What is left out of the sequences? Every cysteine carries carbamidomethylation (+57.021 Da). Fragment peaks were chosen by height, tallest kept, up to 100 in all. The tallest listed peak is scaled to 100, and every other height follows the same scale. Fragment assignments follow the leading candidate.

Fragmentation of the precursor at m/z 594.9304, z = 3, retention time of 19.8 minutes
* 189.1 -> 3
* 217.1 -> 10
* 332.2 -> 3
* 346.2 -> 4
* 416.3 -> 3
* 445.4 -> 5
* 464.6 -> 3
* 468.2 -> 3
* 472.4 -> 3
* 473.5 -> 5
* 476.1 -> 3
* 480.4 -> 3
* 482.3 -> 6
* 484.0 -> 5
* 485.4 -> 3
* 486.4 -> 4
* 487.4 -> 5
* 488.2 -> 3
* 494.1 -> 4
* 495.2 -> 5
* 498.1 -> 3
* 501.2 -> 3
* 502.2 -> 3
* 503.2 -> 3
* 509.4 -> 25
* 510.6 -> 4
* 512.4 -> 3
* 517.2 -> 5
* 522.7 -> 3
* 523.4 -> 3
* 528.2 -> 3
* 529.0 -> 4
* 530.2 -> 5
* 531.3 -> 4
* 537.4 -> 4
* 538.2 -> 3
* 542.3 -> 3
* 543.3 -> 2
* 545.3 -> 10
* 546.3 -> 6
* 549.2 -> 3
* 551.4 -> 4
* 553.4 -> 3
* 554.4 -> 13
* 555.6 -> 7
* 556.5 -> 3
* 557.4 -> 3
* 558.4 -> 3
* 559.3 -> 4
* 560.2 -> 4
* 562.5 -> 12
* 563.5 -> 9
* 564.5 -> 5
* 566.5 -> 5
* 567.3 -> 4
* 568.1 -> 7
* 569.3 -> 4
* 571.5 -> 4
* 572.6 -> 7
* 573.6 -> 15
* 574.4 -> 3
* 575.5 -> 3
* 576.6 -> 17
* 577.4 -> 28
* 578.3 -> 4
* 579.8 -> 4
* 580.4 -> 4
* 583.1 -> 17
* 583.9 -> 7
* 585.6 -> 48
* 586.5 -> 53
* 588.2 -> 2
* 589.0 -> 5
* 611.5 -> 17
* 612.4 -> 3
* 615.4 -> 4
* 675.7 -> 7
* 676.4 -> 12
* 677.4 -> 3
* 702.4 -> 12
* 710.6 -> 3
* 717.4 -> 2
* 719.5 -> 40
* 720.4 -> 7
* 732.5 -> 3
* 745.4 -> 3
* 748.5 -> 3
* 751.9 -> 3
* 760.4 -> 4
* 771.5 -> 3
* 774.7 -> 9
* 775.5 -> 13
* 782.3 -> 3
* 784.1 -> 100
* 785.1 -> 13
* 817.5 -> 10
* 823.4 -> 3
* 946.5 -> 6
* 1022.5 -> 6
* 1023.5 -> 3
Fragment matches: 416.3 [y3 +QLR], 545.3 [y4 +E], 676.4 [y5 +M], 823.4 [y6 +M[+15.9949]], 611.5 [y9++ +NRQ], 719.5 [y11++ +SE], 784.1 [y12++ +E], 217.1 [b2 +SE], 346.2 [b3 +E], 189.1 [a2], 554.4 [b9++ or y8++], 677.4 [y5 iso1]
Possible identities:
* SEESENRQM[+15.9949]MEQLR (80%)
* SEESENRQMM[+15.9949]EQLR (20%)
Positional isomers that this scan does not fully resolve.
Observed mass: 1781.769 Da

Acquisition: The sample: run type: standard; material: synthetic tryptic peptide pool. Instrument: Orbitrap Fusion ETD (fragmentation by CID). Fragment masses are of low resolution, good to about 0.5 m/z. Origin: chemical peptide synthesis.